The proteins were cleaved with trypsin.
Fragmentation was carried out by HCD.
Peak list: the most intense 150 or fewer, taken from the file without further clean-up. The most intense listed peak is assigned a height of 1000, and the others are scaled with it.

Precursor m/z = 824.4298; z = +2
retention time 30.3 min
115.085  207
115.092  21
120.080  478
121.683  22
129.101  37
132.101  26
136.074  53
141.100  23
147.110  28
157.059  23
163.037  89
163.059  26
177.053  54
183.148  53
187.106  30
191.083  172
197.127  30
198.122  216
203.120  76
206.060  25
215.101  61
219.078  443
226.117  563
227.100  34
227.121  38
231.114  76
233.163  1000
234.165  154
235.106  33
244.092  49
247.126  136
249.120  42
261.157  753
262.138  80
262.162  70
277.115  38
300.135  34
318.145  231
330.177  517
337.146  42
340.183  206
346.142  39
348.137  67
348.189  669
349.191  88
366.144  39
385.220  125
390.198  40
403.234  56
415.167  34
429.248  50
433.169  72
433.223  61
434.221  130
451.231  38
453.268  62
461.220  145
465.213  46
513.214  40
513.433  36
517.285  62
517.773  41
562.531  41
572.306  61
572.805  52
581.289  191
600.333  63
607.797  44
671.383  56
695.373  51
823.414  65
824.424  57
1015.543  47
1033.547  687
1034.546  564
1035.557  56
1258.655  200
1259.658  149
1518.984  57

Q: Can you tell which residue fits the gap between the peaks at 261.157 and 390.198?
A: A difference of 129.041 is observed; it matches glutamate (E), residue mass 129.043.

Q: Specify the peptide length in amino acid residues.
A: Peptide length = 14 residues.

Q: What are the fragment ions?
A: 147.110: y_1 +K, 262.138: y_2 +D, 434.221: y_4 +AT, 581.289: y_5 +F, 1033.547: y_9, 1258.655: y_11 +PQ, 261.157: b_2 +LF, 390.198: b_3 +E, 129.101: y_1-H2O, 1015.543: y_9-H2O, 572.306: y_10-H2O++, 233.163: a_2, 824.424: precursor++, 198.122: PQ-CO internal, 226.117: PQ internal, 227.100: EP internal, 249.120: FE-CO internal, 277.115: FE internal, 340.183: PLE internal, 453.268: PLEL internal, 600.333: PLELF internal, 120.080: Imm-F, 227.121: PQ internal M+1, 234.165: a_2 M+1, 262.162: b_2 M+1, 572.805: y_10-H2O++ M+1, 1034.546: y_9 M+1, 1035.557: y_9 M+2, 1259.658: y_11 M+1

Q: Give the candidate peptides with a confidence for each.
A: LFEPQPLELFATDK
Estimated confidence: 90%

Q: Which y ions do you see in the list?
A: y1, y2, y4, y5, y9 and y11.

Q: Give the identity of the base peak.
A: Ion a_2 is the peak at m/z 233.163: the first 2 residues (LF), charge 1+, minus CO.

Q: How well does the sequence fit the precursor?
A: theoretical_mz=824.4351; error=-6.4 ppm.